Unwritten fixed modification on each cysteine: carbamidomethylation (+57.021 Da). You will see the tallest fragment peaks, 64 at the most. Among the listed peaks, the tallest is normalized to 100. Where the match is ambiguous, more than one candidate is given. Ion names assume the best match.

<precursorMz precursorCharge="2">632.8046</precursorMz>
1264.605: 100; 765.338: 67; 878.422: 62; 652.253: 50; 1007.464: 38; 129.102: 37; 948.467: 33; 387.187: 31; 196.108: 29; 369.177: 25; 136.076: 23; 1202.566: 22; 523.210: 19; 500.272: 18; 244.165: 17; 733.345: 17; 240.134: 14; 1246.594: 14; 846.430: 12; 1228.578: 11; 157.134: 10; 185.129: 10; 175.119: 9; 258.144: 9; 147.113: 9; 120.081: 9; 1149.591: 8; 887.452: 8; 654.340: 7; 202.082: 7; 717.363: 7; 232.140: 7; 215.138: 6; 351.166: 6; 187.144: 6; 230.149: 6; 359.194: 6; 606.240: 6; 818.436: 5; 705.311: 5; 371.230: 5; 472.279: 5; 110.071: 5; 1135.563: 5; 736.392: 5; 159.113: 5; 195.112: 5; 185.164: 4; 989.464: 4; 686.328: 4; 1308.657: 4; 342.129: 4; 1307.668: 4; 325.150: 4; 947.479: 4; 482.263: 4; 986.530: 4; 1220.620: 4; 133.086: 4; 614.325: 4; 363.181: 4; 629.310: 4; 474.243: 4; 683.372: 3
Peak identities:
mz,ion
175.119,y1
232.140,y2
363.181,y3
523.210,y4
652.253,y5
765.338,y6
878.422,y7
1007.464,y8
1135.563,y9
258.144,b2
387.187,b3
500.272,b4
240.134,b2-H2O
369.177,b3-H2O
482.263,b4-H2O
230.149,a2
359.194,a3
472.279,a4
1264.605,parent
371.230,int KEL
Top candidate: (fo)-TKELLECMGR - 0.75 or T(fo)KELLECMGR - 0.10
Observed mass: 1263.595 Da

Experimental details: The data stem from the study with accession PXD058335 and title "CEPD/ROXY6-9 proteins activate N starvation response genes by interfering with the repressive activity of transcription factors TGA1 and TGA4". The sample was prepared from Arabidopsis thaliana. Sample details: strain: Col-0; material: root; treatment: biotin 150 µM, 1 h; extract: streptavidin pull-down of biotinylated proteins. The protease here was trypsin. Data were collected on Q Exactive HF. Charge deconvolution was applied to those fragments whose charge was readable.